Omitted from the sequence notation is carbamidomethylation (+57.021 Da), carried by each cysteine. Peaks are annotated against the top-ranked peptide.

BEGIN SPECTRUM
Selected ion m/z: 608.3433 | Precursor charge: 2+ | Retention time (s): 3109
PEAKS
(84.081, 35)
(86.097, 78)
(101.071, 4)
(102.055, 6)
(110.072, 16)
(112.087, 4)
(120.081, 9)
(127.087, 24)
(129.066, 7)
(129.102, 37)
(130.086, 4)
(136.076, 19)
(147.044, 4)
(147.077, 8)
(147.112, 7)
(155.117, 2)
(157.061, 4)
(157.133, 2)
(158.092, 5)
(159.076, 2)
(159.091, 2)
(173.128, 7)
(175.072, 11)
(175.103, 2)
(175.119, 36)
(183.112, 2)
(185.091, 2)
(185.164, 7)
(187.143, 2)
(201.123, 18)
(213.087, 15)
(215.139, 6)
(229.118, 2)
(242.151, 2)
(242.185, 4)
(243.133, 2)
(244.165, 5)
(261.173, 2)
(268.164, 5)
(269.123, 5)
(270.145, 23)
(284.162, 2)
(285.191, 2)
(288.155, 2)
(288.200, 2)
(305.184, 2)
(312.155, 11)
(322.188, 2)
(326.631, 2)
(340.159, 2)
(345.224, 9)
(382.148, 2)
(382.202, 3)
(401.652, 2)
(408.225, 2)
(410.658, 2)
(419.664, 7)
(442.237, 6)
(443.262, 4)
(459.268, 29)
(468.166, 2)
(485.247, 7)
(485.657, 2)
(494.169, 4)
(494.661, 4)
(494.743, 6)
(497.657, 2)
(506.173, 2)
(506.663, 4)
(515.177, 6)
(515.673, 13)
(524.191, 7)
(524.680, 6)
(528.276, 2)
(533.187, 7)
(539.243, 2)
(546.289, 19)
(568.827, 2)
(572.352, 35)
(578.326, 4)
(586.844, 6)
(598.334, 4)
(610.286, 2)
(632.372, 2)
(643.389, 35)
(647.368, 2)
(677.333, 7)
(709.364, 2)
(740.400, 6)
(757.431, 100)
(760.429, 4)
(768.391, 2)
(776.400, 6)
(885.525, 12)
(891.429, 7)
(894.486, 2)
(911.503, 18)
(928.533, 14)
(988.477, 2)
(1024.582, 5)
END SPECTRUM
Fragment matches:
175.119: y1
288.200: y2
345.224: y3
459.268: y4
572.352: y5
643.389: y6
928.533: y8
175.072: b2
288.155: b3
158.092: y1-NH3
911.503: y8-NH3
1024.582: y9-NH3
157.061: b2-H2O
270.145: b3-H2O
740.400: b7-NH3
147.077: a2
173.128: internal SL-CO
183.112: internal SL-H2O
201.123: internal SL
285.191: internal LK(+43.01)
86.097: Imm-L/I
112.087: Imm-R-NH3
Likeliest peptide: SSLK(+43.01)NAINGIR (fairly confident, 90%)
Chemical formula: C50H90N18O17
Monoisotopic mass: 1214.6731 Da
Cleavages seen: 8 of 10
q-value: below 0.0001
Protein: Uncharacterized protein (DPMN_163179, A0A9D4ERL0)
Protein's organism: Dreissena polymorpha
Neutral mass: 1214.672 Da

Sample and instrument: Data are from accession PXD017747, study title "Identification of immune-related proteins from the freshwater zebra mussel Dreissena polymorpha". Origin (species): Dreissena polymorpha. Peptides were generated by digestion with trypsin. The peptides were measured on Q Exactive HF.